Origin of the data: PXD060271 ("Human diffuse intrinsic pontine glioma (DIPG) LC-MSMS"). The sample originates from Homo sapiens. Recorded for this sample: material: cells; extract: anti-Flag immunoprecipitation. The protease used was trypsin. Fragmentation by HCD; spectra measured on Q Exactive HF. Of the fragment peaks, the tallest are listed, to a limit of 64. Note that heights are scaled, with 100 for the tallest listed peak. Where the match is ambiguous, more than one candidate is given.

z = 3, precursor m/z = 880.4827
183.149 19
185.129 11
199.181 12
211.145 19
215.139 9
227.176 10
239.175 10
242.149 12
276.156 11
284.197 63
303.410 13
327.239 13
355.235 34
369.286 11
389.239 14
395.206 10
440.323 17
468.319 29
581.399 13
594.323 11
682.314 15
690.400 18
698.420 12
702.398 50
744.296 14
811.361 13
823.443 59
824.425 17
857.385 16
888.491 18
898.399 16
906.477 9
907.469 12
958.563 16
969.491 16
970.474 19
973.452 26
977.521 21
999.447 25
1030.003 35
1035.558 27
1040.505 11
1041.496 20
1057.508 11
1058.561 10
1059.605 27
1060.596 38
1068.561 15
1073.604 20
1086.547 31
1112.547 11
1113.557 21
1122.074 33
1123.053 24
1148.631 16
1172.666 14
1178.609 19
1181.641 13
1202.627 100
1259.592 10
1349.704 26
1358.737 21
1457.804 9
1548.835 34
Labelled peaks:
y2 +EK 276.16
y3 +L 389.24
y6 +STL 690.40
y8 +TD 906.48
y9 +A 977.52
y11 +PQ 1202.63
y12 +F 1349.70
y17++ 973.45
y18++ +I 1030.00
y19++ +L 1086.55
y20++ +A 1122.07
y21++ +L 1178.61
b3 +LGL 284.20
b5 +LA 468.32
b6 +L 581.40
y20-NH3++ 1113.56
b15-NH3++ 823.44
a5 440.32
GLLA internal 355.24
Best hit: LGLLALINEESHFPQATDSTLLEK (0.90)
Modified residues: none | Theoretical neutral mass: 2638.3854 Da | Mass error: +15.5 ppm | Explained intensity: 43% | Backbone bonds with an ion: 12 of 23 | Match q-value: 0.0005 | Protein: Unconventional myosin-X (MYO10, Q9HD67) | Location: 500-523 | Residues the ladder does not order: L1-L3, N8-H12, P14-Q15, T17-D18, S19-L21, E23-K24